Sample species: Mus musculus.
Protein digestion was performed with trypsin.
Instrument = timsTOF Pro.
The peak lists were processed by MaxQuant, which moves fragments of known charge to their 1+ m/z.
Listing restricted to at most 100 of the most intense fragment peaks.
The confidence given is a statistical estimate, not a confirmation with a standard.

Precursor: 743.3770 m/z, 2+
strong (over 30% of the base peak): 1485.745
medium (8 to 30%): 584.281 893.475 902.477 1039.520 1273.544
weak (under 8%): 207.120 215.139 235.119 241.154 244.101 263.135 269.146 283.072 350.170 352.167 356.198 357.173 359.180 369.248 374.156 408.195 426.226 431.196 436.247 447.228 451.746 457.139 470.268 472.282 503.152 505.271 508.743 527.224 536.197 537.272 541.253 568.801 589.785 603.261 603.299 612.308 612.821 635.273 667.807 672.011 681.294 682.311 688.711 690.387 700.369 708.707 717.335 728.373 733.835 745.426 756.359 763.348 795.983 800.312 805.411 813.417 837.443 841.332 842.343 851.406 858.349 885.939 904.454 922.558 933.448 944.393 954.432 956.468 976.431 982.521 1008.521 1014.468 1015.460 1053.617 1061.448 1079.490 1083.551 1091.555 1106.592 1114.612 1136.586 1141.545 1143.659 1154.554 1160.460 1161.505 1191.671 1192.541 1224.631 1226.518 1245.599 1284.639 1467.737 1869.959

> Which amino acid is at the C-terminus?
Arginine (R).

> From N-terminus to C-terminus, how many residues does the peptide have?
Residue count: 13.

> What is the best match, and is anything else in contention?
YVSPHPDAFPSLR, 99%

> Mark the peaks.
472.28	y4
690.39	y6 +AF
805.41	y7 +D
902.48	y8 +P
451.75	y8++
1039.52	y9 +H
1136.59	y10 +P
568.80	y10++
612.31	y11++ +S
263.14	b2 +YV
350.17	b3 +S
447.23	b4 +P
584.28	b5 +H
1014.47	b9
603.30	y11-H2O++
1485.75	parent

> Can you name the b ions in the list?
b2, b3, b4, b5 and b9.

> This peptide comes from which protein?
Valine--tRNA ligase (Vars1, Q9Z1Q9), residues 5 to 17.

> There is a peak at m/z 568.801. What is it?
Peak m/z 568.801 -> y10++: the last 10 residues (PHPDAFPSLR), charge 2+.

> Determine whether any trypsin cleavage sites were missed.
No missed sites.